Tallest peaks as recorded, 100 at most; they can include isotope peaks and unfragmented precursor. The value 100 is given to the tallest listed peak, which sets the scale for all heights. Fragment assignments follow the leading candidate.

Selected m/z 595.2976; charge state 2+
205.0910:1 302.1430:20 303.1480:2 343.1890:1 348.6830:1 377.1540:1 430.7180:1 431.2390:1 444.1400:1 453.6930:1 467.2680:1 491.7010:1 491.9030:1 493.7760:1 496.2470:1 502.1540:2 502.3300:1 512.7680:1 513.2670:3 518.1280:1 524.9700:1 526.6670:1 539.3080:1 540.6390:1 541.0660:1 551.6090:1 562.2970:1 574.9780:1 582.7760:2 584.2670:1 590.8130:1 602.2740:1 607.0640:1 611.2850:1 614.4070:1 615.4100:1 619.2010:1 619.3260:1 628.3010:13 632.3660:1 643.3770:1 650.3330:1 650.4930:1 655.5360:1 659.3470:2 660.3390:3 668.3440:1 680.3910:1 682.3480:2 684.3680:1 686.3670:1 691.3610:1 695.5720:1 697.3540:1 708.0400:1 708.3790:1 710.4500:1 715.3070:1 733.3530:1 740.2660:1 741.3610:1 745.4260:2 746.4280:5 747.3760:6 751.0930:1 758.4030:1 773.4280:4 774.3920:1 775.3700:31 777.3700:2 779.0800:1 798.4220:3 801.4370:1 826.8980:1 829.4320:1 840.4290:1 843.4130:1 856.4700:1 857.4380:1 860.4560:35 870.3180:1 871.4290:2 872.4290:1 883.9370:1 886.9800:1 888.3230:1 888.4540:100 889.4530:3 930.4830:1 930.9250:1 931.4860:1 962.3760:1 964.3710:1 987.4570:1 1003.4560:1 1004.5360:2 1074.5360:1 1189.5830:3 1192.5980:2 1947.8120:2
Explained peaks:
* 205.09 = y1 +W
* 302.14 = y2 +P
* 562.30 = y4 +FL
* 1074.54 = y8
* 513.27 = b4
* 628.30 = b5 +D
* 775.37 = b6 +F
* 888.45 = b7 +L
* 496.25 = b4-NH3
* 611.29 = b5-NH3
* 871.43 = b7-NH3
* 747.38 = a6
* 860.46 = a7
* 1189.58 = p
* 303.15 = y2 M+1
* 872.43 = b7-NH3 M+1
* 889.45 = b7 M+1
Match: DIRQDFLPW (confidence 0.99)
Chemical formula: C56H80N14O15
Calculated mass: 1188.5928 Da
Matched intensity: 69%
Backbone bonds with an ion: 6 of 8
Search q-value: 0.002

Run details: organism=Homo sapiens. Sample conditions: material: pleural effusion cells; clinical group: epithelioid malignant pleural mesothelioma; extract: HLA class I peptides (W6/32 immunoprecipitation). The peptides under study were measured in the absence of a protease digestion step. Source instrument: Bruker Daltonics timsTOF series.